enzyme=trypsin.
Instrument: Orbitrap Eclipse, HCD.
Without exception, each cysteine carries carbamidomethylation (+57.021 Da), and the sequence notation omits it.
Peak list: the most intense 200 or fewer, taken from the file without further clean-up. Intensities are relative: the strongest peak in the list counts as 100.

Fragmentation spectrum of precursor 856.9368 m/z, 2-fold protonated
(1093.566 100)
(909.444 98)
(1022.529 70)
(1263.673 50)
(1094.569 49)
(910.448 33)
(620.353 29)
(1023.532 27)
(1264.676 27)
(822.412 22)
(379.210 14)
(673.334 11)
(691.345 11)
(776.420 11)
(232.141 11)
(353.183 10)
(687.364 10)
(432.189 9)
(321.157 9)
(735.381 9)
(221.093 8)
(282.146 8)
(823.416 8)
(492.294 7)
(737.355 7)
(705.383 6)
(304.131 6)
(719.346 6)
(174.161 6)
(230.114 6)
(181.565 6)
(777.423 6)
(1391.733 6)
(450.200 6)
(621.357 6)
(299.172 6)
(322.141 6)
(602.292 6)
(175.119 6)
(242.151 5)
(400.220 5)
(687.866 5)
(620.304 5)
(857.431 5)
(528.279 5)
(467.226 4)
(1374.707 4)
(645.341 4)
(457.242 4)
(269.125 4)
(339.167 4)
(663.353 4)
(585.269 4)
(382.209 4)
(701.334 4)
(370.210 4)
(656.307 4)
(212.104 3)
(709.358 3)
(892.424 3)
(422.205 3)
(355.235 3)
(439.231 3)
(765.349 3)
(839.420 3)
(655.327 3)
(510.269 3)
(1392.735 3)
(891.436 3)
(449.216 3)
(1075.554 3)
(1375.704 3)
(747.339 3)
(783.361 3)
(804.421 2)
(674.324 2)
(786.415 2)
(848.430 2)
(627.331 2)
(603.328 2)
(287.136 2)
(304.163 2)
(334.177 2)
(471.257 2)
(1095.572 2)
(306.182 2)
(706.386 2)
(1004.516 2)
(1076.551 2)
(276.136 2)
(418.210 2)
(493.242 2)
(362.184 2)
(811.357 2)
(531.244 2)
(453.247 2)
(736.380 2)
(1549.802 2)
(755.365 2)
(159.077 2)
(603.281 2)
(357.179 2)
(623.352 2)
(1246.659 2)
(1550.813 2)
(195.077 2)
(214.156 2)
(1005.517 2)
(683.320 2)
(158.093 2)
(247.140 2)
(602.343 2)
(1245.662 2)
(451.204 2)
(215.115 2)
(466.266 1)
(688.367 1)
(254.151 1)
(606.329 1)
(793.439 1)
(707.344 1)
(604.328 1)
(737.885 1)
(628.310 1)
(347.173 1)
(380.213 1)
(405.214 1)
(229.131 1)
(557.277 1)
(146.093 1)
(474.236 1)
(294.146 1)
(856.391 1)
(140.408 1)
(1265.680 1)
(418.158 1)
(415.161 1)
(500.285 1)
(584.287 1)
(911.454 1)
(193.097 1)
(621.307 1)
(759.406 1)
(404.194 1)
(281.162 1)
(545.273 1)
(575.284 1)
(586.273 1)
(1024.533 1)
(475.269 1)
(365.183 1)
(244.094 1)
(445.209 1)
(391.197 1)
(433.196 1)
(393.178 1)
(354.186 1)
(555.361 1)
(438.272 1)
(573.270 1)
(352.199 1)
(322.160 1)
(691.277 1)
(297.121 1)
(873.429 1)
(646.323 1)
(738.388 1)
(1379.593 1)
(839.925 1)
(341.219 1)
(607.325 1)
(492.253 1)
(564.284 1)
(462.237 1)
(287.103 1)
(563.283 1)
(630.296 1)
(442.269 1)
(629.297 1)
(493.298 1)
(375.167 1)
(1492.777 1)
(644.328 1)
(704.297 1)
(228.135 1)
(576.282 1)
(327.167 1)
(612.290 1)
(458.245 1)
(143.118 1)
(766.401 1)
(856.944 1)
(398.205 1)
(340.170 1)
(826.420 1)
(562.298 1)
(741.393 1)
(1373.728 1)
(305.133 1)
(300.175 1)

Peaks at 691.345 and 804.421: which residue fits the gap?
Gap of 113.076 observed, consistent with residue mass 113.084 for leucine or isoleucine (L/I).

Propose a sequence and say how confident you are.
YGTQK[Acetyl]AISSDQLFGR (confidence 99%)

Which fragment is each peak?
175.119 (y1+); 232.141 (y2+); 379.210 (y3+); 492.294 (y4+); 620.353 (y5+); 735.381 (y6+); 822.412 (y7+); 909.444 (y8+); 1022.529 (y9+); 1093.566 (y10+); 1263.673 (y11+); 1391.733 (y12+); 1492.777 (y13+); 1549.802 (y14+); 221.093 (b2+); 322.141 (b3+); 450.200 (b4+); 620.304 (b5+); 691.345 (b6+); 804.421 (b7+); 158.093 (y1-NH3+); 215.115 (y2-NH3+); 362.184 (y3-NH3+); 475.269 (y4-NH3+); 603.328 (y5-NH3+); 891.436 (y8-H2O+); 892.424 (y8-NH3+); 1004.516 (y9-H2O+); 1075.554 (y10-H2O+); 1245.662 (y11-H2O+); 1373.728 (y12-H2O+); 1374.707 (y12-NH3+); 687.364 (y12-H2O++); 737.885 (y13-H2O++); 766.401 (y14-H2O++); 304.131 (b3-H2O+); 432.189 (b4-H2O+); 602.292 (b5-H2O+); 603.281 (b5-NH3+); 673.334 (b6-H2O+); 786.415 (b7-H2O+); 193.097 (a2+); 294.146 (a3+); 422.205 (a4+); 848.430 (precursor-NH3++); 159.077 (GT internal); 212.104 (TQ-H2O internal); 214.156 (K[Acetyl]A-CO internal); 230.114 (TQ internal); 242.151 (K[Acetyl]A internal); 244.094 (DQ internal); 269.125 (GTQ-H2O internal); 287.136 (GTQ internal); 299.172 (QK[Acetyl] internal); 355.235 (K[Acetyl]AI internal); 357.179 (DQL internal); 370.210 (QK[Acetyl]A internal); 382.209 (TQK[Acetyl]-H2O internal); 400.220 (TQK[Acetyl] internal); 418.158 (SSDQ internal); 442.269 (K[Acetyl]AIS internal); 457.242 (GTQK[Acetyl] internal); 471.257 (TQK[Acetyl]A internal); 143.118 (imm. K(ac)); 300.175 (QK[Acetyl] internal 13C); 305.133 (b3-H2O+ 13C); 380.213 (y3+ 13C); 433.196 (b4-H2O+ 13C); 451.204 (b4+ 13C); 458.245 (GTQK[Acetyl] internal 13C); 493.298 (y4+ 13C); 604.328 (y5-NH3+ 13C); 621.307 (b5+ 13C); 621.357 (y5+ 13C); 687.866 (y12-H2O++ 13C); 688.367 (y12-H2O++ 13C2); 736.380 (y6+ 13C); 738.388 (y13-H2O++ 13C); 823.416 (y7+ 13C); 910.448 (y8+ 13C); 911.454 (y8+ 13C2); 1005.517 (y9-H2O+ 13C); 1023.532 (y9+ 13C); 1024.533 (y9+ 13C2); 1076.551 (y10-H2O+ 13C); 1094.569 (y10+ 13C); 1095.572 (y10+ 13C2); 1246.659 (y11-H2O+ 13C); 1264.676 (y11+ 13C); 1265.680 (y11+ 13C2); 1375.704 (y12-NH3+ 13C); 1392.735 (y12+ 13C); 1550.813 (y14+ 13C)

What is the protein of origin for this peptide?
ADP-ribosylation factor GTPase-activating protein GLO3 (GLO3, P38682), residues 382 to 396.